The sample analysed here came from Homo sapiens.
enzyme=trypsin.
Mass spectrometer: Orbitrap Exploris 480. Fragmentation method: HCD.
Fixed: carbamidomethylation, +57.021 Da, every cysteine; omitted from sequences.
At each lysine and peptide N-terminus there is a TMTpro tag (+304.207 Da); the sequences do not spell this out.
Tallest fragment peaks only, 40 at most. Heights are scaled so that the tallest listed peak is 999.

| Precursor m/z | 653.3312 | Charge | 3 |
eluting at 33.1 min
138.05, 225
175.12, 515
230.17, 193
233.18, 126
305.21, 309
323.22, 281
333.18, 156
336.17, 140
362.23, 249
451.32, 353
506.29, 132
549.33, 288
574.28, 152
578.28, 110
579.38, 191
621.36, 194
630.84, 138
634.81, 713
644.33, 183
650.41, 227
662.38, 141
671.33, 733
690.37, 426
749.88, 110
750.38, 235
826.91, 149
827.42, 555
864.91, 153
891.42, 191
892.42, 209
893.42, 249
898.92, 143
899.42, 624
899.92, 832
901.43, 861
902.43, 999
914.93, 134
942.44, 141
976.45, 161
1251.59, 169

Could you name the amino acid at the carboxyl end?
R (arginine).

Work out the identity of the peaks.
y1 +R 175.12, y6 574.28, y7 +P 671.33, y7++ 336.17, y9 +GV 827.42, y10 +D 942.44, y12++ +GR 578.28, y13++ +P[Oxidation] 634.81, b1 +G 362.23, b5 690.37, b11++ 644.33, b14++ +PGG 749.88, b16++ +PG 826.91, y13-NH3 1251.59, a5 662.38, whole tag 305.21

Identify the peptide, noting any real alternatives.
  GAAGEP[Oxidation]GRDGVPGGPGMR	good, 90%

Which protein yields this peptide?
Collagen alpha-1(III) chain (COL3A1, P02461), residues 519 to 536.